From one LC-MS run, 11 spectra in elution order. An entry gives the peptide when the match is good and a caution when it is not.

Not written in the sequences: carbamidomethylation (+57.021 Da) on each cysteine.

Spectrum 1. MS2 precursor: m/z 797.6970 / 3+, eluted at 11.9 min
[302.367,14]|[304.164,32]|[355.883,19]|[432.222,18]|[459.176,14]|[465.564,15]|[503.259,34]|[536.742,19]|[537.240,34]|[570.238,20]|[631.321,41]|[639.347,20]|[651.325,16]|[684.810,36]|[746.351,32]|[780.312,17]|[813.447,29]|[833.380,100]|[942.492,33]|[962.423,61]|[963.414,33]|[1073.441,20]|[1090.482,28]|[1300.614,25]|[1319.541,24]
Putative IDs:
* SEVKQLQEEGGDQESDQAQER with an M+1 precursor, 99%
Formula: C94H152N30O43
Calculated mass: 2389.0630 Da
Matched intensity: 74%
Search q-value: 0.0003
Residues whose order the peaks leave open: S1-Q7, G10-D12, E20-R21
Peak identities: 833.38 (y7) | 962.42 (y8) | 631.32 (y5) | 503.26 (y4) | 537.24 (y9-NH3^2) | 942.49 (b8) | 746.35 (y6) | 304.16 (y2) | 813.45 (b7) | 1090.48 (y9) | 1300.61 (b12) | 1319.54 (y12) | 1073.44 (y9-NH3) | 536.74 (y9-H2O^2) | 432.22 (y3) | 780.31 (y14-H2O^2)

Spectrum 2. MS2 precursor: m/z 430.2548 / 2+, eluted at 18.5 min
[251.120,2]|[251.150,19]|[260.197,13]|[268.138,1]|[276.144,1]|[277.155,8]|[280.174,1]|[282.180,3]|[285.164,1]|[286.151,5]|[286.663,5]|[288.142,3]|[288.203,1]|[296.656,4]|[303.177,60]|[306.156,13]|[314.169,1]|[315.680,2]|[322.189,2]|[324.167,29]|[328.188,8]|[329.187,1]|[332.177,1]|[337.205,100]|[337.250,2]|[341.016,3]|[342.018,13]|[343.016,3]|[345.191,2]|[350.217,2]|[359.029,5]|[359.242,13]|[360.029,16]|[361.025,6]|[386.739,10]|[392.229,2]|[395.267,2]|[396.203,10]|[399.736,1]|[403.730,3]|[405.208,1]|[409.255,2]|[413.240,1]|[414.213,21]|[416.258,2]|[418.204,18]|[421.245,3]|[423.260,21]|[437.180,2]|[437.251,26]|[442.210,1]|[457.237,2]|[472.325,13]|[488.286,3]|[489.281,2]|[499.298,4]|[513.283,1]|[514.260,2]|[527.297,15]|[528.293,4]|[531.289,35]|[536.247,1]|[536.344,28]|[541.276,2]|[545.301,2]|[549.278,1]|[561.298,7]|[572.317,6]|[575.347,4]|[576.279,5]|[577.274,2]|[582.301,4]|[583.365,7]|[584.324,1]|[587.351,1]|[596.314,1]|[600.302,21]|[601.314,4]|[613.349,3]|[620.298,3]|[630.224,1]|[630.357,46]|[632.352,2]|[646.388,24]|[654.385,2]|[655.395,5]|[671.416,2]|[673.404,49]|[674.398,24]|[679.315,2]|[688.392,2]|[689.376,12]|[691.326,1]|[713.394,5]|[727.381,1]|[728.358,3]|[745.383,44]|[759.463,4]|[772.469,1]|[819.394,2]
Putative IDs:
* SVHLYLK, 99%
Formula: C41H66N10O10
Calculated mass: 858.4963 Da
Matched intensity: 38%
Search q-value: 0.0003
Residues whose order the peaks leave open: none
Peak identities: 337.21 (y5^2) | 673.40 (y5) | 324.17 (b3) | 536.34 (y4) | 437.25 (b4) | 423.26 (y3) | 414.21 (internal HLY) | 527.30 (internal HLYL) | 306.16 (b3-H2O) | 260.20 (y2) | 386.74 (y6^2) | 713.39 (b6) | 582.30 (b5-H2O) | 409.26 (a4) | 350.22 (internal VHL) | 772.47 (y6) | 513.28 (internal VHLY)

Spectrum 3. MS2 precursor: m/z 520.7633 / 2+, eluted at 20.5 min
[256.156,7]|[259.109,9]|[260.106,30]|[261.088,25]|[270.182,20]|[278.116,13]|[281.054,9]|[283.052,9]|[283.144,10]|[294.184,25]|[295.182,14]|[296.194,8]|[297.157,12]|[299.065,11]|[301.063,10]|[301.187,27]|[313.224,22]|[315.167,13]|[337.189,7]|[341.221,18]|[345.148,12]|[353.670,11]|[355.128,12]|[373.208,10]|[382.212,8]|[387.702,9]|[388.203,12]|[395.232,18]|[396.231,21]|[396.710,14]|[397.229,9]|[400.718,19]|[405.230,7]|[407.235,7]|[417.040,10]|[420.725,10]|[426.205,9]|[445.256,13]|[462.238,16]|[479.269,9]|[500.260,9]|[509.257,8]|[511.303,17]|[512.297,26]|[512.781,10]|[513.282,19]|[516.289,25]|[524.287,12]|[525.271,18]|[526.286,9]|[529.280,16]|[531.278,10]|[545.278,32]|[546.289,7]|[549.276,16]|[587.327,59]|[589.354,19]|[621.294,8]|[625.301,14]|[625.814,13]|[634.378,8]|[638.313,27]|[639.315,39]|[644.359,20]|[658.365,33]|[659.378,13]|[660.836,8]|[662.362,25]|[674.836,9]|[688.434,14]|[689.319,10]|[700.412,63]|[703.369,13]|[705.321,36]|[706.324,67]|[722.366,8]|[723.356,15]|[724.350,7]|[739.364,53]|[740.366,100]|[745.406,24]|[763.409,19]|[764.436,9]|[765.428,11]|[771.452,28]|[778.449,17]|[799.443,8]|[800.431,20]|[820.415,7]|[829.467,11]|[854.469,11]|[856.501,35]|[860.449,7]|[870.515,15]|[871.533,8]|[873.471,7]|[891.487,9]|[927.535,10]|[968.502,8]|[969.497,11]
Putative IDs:
* GHPIGSLTQM, 65%
Peak identities: 260.11 (y2-H2O) | 662.36 (b7) | 261.09 (y2-NH3) | 745.41 (b8-H2O) | 644.36 (b7-H2O) | 763.41 (b8) | 462.24 (b5) | 549.28 (b6) | 278.12 (y2) | 373.21 (b8-H2O^2) | 382.21 (b8^2) | 405.23 (b4)

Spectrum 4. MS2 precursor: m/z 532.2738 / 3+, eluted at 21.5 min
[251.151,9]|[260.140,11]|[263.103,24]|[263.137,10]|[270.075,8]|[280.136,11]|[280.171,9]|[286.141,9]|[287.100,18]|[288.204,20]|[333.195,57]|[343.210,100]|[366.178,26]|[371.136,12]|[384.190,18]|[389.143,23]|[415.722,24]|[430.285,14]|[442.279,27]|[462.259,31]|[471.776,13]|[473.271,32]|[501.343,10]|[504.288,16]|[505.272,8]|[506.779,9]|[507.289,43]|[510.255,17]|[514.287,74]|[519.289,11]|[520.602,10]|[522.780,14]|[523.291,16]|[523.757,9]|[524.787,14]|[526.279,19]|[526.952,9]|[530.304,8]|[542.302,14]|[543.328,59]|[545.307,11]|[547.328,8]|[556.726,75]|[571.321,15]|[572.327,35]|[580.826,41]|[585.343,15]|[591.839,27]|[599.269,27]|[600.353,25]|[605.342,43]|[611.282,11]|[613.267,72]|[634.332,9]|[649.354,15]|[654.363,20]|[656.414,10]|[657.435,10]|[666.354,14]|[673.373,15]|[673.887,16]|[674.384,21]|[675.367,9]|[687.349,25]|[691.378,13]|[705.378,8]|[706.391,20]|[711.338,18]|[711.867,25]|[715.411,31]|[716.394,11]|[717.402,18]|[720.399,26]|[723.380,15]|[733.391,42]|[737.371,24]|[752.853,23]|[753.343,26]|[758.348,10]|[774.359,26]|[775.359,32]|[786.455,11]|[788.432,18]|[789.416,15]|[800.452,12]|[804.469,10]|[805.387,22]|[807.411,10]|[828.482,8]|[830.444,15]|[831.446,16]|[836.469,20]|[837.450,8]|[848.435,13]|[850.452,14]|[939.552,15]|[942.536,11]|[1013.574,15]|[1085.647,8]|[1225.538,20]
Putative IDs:
* GNDFFANINKPSAAK with an M+1 precursor, 90%
Formula: C71H108N20O22
Calculated mass: 1592.7947 Da
Matched intensity: 13%
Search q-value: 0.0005
Residues whose order the peaks leave open: G1-N2, N9-K10, P11-K15
Peak identities: 507.29 (y10^2) | 580.83 (y11^2) | 473.27 (y5) | 715.41 (y7) | 711.87 (y13^2) | 654.36 (y12^2) | 287.10 (b3) | 1013.57 (y10) | 471.78 (y9^2) | 942.54 (y9) | 270.08 (b3-NH3) | 828.48 (y8)

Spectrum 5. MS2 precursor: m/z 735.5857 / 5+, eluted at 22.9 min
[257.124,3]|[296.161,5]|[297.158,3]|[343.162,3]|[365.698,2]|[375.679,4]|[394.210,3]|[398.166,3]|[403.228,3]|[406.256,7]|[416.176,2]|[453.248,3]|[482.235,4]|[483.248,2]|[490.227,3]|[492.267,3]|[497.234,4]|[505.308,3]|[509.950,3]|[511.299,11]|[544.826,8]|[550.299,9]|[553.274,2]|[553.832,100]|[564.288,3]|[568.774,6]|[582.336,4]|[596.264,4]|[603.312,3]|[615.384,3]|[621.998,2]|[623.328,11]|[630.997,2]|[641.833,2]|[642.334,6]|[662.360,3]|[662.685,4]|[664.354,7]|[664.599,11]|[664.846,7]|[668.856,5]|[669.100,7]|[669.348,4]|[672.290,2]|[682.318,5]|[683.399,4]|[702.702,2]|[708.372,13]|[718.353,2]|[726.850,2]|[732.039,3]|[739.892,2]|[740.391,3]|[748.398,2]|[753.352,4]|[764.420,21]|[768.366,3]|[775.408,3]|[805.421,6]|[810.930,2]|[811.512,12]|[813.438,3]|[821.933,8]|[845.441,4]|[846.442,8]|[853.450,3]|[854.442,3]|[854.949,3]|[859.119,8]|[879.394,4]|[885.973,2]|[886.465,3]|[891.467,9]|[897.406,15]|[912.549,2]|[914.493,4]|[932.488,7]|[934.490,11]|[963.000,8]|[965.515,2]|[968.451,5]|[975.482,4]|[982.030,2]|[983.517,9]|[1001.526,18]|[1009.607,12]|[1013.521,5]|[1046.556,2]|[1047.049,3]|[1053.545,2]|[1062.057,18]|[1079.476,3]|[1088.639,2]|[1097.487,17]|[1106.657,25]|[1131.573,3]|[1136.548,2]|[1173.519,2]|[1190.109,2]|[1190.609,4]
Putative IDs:
* ASTAGKPSLTSPPVGGAAPTGPQDPAARQELMDQLKK with an M+1 precursor, 90%
Formula: C157H262N46O53S
Calculated mass: 3671.8941 Da
Matched intensity: 30%
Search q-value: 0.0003
Residues whose order the peaks leave open: A1-L9, P13-V14, G15-A17, P25-K37
Peak identities: 764.42 (y13^2) | 1001.53 (b11) | 1062.06 (y19^2) | 708.37 (y19^3) | 934.49 (y16^2) | 623.33 (y16^3) | 891.47 (y26^3) | 983.52 (b11-H2O) | 859.12 (y25^3) | 963.00 (y17^2) | 821.93 (y14^2) | 642.33 (y17^3) | 1013.52 (y18^2) | 1190.61 (y23^2 iso1) | 914.49 (b10) | 596.26 (internal PTGPQD) | 453.25 (internal PVGGAA) | 297.16 (internal GAAP) | 732.04 (y20^3) | 492.27 (b11-H2O^2) | 509.95 (y13^3) | 398.17 (internal GPQD) | 257.12 (internal GGAA) | 813.44 (b9) | 740.39 (b17^2) | 1053.55 (y19-NH3^2) | 885.97 (y15^2) | 1190.11 (y23^2)

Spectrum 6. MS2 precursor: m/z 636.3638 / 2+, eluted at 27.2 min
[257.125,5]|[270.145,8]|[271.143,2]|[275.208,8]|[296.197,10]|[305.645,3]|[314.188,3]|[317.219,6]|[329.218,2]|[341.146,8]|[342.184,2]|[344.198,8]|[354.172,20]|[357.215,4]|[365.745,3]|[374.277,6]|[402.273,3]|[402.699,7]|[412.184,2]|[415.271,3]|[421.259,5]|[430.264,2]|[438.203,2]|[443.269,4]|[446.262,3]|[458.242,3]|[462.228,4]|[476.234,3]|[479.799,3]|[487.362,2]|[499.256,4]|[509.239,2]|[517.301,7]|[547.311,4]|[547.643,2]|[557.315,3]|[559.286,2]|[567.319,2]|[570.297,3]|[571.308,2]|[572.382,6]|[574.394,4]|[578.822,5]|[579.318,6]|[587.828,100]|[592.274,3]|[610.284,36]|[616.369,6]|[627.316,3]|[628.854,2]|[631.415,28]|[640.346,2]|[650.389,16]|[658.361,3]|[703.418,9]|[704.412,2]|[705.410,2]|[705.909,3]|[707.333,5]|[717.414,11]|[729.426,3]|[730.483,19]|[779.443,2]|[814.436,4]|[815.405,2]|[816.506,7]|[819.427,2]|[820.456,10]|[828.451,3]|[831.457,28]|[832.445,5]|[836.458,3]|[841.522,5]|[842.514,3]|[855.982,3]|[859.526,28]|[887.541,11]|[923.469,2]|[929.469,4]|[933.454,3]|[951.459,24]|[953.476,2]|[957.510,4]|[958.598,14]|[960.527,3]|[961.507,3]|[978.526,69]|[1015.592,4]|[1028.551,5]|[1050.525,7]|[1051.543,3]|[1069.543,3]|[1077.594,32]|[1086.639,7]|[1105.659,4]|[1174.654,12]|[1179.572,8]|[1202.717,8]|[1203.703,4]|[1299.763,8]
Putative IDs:
* GQAQALMGLGVVK, 70%
Peak identities: 887.54 (y9) | 703.42 (y7) | 816.51 (y8) | 1086.64 (y11) | 572.38 (y6) | 257.13 (b3) | 1015.59 (y10) | 402.27 (y4)

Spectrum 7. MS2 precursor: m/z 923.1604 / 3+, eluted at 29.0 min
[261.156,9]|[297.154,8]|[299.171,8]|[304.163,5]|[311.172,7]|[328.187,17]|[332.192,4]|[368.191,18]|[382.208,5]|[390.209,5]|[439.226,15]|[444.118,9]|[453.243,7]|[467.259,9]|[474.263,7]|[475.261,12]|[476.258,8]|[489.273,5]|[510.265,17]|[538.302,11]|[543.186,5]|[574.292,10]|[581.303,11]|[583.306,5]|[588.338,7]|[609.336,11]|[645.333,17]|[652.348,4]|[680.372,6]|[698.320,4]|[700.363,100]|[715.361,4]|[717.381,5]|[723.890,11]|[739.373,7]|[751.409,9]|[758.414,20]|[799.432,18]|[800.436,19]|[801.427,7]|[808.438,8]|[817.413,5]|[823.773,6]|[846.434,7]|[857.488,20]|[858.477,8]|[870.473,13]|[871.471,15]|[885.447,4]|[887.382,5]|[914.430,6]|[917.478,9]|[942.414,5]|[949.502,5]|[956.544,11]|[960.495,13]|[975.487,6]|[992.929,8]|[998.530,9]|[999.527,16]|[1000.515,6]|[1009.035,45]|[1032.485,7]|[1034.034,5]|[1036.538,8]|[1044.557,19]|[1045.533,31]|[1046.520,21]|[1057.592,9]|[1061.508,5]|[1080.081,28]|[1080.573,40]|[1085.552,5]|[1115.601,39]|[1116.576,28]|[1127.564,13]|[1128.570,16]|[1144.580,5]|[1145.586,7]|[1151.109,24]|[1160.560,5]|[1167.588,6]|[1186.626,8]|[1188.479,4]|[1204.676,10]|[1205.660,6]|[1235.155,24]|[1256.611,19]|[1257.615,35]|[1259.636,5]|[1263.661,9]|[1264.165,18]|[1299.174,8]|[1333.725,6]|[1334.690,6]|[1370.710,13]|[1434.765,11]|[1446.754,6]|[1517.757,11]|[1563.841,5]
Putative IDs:
* VAAGPAAAAAPVEEKTEFTVVLANAGANK, 99%
Formula: C122H199N33O40
Calculated mass: 2766.4552 Da
Matched intensity: 42%
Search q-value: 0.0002
Residues whose order the peaks leave open: V12-K15, N24-G26, N28-K29
Peak identities: 1009.04 (y19^2) | 1080.57 (y21^2 iso1) | 1115.60 (y22^2) | 1080.08 (y21^2) | 1235.16 (y25^2) | 1151.11 (y23^2) | 857.49 (y9) | 758.41 (y8) | 1044.56 (y20^2) | 1264.17 (y26^2 iso1) | 645.33 (y7) | 960.50 (y18^2) | 1434.77 (b16) | 609.34 (b8) | 956.54 (y10) | 538.30 (b7) | 574.29 (y6) | 1204.68 (y12) | 917.48 (precursor-NH3^3) | 261.16 (y2) | 467.26 (b6) | 1057.59 (y11) | 751.41 (b10) | 1263.66 (y26^2) | 1299.17 (y27^2) | 299.17 (b4) | 297.15 (internal AAGP) | 1186.63 (y24^2) | 311.17 (internal PAAA) | 453.24 (internal PAAAAA) | 1145.59 (b24-H2O^2) | 680.37 (b9) | 1000.52 (y19-NH3^2) | 1333.73 (b15) | 1334.69 (y28^2) | 583.31 (internal PVEEK) | 382.21 (internal PAAAA) | 332.19 (y3)

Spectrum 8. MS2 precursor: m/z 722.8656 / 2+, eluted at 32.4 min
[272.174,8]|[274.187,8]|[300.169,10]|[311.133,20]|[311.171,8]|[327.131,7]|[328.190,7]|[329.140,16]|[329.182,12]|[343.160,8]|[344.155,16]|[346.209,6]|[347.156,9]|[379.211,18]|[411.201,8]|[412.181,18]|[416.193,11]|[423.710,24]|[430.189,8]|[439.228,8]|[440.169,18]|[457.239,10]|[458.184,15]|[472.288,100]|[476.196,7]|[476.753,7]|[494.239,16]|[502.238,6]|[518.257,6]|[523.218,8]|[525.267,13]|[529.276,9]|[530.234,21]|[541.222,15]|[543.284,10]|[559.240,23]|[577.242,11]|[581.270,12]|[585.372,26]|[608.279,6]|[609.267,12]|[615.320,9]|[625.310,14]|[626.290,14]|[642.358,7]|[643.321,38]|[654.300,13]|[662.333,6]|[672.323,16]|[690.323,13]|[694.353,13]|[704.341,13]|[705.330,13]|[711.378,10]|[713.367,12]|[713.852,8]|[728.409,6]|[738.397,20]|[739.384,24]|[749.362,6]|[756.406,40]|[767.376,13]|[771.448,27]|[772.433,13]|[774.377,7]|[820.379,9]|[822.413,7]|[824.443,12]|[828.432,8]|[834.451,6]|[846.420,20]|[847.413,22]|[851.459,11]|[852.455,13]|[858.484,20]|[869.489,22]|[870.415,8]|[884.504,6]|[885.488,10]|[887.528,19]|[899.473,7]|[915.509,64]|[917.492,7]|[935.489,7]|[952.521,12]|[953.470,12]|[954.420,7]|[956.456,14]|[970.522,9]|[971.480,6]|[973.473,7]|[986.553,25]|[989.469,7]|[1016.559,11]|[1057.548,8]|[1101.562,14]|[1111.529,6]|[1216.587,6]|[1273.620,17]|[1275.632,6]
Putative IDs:
* GLGDDAGSWLPSLR with an M+1 precursor, 99%
Formula: C63H98N18O21
Calculated mass: 1442.7154 Da
Matched intensity: 25%
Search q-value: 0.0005
Residues whose order the peaks leave open: G1-L2, P11-R14
Peak identities: 472.29 (y4) | 915.51 (y8) | 771.45 (y6) | 585.37 (y5) | 986.55 (y9) | 858.48 (y7) | 1273.62 (y12) | 458.18 (b5) | 1101.56 (y10) | 713.37 (precursor-H2O^2) | 713.85 (precursor-NH3^2) | 343.16 (b4) | 954.42 (b10-H2O) | 1216.59 (y11)

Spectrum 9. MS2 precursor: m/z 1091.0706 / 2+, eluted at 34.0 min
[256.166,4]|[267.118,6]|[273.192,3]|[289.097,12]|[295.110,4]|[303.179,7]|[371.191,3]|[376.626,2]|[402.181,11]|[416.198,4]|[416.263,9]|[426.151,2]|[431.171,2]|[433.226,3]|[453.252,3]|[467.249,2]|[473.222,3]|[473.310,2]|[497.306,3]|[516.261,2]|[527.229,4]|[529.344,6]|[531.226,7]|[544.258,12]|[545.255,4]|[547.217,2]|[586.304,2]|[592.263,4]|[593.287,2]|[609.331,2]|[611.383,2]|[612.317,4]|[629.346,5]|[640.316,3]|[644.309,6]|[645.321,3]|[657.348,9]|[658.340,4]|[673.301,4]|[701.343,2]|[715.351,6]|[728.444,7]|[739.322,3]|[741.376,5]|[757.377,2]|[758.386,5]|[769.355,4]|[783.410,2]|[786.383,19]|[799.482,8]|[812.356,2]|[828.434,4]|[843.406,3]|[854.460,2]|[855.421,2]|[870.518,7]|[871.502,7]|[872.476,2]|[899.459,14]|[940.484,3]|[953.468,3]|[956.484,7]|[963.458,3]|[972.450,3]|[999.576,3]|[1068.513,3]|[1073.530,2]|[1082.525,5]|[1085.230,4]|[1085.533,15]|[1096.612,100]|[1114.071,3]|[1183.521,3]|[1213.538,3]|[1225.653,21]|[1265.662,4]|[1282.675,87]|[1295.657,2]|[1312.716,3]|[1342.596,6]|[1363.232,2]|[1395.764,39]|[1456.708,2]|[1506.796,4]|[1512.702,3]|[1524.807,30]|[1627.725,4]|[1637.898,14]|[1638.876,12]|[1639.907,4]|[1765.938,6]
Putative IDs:
* AALCQLELGEPEAAAQLLQR, 99%
Formula: C93H157N27O31S
Calculated mass: 2180.1260 Da
Matched intensity: 73%
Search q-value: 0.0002
Residues whose order the peaks leave open: A1-L3, P11-E12, A15-Q16, Q19-R20
Peak identities: 1096.61 (y10) | 1282.68 (y12) | 1395.76 (y13) | 1524.81 (y14) | 1225.65 (y11) | 786.38 (b7) | 1085.53 (b10) | 1637.90 (y15) | 899.46 (b8) | 289.10 (internal CQ) | 544.26 (b5) | 402.18 (internal LCQ) | 416.26 (y3) | 657.35 (b6) | 799.48 (y7) | 303.18 (y2) | 531.23 (internal CQLE) | 956.48 (b9) | 870.52 (y8) | 728.44 (y6) | 529.34 (y4) | 1765.94 (y16) | 629.35 (a6) | 758.39 (a7) | 416.20 (b4) | 527.23 (b5-NH3) | 769.36 (b7-NH3) | 1506.80 (y14-H2O) | 256.17 (b3) | 1265.66 (y12-NH3) | 640.32 (b6-NH3) | 1068.51 (b10-NH3) | 371.19 (internal QLE) | 473.22 (internal ALCQ) | 516.26 (a5)

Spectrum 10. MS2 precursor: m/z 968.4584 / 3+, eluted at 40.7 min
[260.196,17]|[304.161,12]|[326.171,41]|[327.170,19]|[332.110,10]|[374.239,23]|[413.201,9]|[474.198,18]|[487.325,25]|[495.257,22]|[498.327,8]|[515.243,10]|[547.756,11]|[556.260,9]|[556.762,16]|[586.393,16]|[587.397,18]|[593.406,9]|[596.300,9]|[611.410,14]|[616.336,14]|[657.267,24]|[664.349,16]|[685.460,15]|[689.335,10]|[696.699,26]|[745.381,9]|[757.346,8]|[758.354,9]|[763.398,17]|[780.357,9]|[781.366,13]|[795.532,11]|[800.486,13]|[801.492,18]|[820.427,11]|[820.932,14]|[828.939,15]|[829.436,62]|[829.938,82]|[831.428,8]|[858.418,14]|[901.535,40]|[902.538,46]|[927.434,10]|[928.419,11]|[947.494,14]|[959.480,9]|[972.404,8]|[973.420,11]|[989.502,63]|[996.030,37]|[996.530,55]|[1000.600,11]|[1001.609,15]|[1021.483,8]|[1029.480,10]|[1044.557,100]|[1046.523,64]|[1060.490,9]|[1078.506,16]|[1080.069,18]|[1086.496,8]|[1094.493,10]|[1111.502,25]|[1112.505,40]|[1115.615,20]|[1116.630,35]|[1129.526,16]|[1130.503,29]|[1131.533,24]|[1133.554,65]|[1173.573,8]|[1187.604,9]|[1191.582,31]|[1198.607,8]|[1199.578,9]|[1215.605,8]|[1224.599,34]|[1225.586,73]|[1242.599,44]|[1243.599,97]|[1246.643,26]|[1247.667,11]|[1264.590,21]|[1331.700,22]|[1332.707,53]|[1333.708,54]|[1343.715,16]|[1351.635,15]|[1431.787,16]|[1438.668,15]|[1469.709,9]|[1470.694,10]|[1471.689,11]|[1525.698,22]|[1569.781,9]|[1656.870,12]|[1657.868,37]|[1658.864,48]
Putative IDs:
* TQGEVETLYGIWSSSMSGPEFQALER with an M+1 precursor, 99%
Formula: C127H192N32O44S
Calculated mass: 2901.3491 Da
Matched intensity: 19%
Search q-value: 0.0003
Residues whose order the peaks leave open: T1-V5, E6-L8, P19-E20, Q22-L24, E25-R26
Peak identities: 1133.55 (y10) | 1046.52 (y9) | 989.50 (y8) | 1191.58 (b11) | 495.26 (y8^2) | 1525.70 (y14) | 1264.59 (y11) | 763.40 (y6) | 1078.51 (b10) | 1351.64 (y12) | 1438.67 (y13) | 616.34 (y5) | 858.42 (b8) | 304.16 (y2) | 515.24 (b5) | 1029.48 (y9-NH3) | 1060.49 (b10-H2O) | 1021.48 (b9) | 1173.57 (b11-H2O)

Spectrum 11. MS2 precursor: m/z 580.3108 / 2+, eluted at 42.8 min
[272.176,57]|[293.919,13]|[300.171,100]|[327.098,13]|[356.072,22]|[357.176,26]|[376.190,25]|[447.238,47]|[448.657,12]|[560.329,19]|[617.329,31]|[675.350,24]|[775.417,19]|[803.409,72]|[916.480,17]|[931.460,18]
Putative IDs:
* LWFLDQLQP, 99%
Formula: C57H82N12O14
Calculated mass: 1158.6073 Da
Matched intensity: 75%
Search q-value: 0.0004
Residues whose order the peaks leave open: L1-W2, L7-P9
Peak identities: 300.17 (b2) | 803.41 (b6) | 272.18 (a2) | 447.24 (b3) | 357.18 (internal LDQ) | 376.19 (internal FLD) | 675.35 (b5) | 775.42 (a6) | 560.33 (b4)

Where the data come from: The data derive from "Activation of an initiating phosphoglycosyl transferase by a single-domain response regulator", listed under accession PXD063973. The sample under study is from Myxococcus xanthus DK 1622. Conditions of this sample: strain: DK1622 background; material: cells. Cleaved with trypsin. MS instrument: Orbitrap Exploris 480 | fragmentation: HCD.